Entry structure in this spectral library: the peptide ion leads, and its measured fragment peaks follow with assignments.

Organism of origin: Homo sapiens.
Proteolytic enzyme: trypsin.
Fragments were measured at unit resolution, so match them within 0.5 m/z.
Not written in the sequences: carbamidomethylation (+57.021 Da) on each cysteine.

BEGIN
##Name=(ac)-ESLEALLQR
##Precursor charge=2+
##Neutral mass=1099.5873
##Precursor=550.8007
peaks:
416.28[100] [y3]
600.42[77] [y5]
729.46[73] [y6]
529.32[52] [y4]
303.22[36] [y2]
532.42[33]
465.26[32] [y8^2]
536.13[30]
533.34[29]
501.24[28] [b4]
649.30[24]
730.50[21] [y6 13C]
601.42[20] [y5 13C]
354.19[19] [b3-H2O]
685.43[19] [b6]
515.40[18]
541.62[18]
542.31[17]
417.29[17] [y3 13C]
667.49[16]
798.44[15] [b7]
726.92[15]
473.10[13]
372.23[13] [b3]
483.36[12]
422.05[12] [y7^2]
842.64[11] [y7]
336.21[11]
455.50[10]
241.01[10]
843.57[10]
399.31[10] [y3-NH3]
686.46[8] [b6 13C]
666.78[7]
668.47[7]
308.18[7]
762.37[6]
780.51[6] [b7-H2O]
781.45[5]
259.13[5] [b2]
650.42[5]
175.10[5] [y1]
344.24[4] [a3]
326.29[4]
318.06[4]
223.08[3]
290.22[3]
205.12[3]
799.52[3] [b7 13C]
254.09[3]
243.13[2]
213.10[2]
889.57[2]
234.07[2]
195.06[2]
219.12[2]
237.13[1]
926.89[1]
826.52[1]
193.01[1]
231.23[1]
185.12[1]
825.69[1]
227.29[1]
END
P(correct): 0.85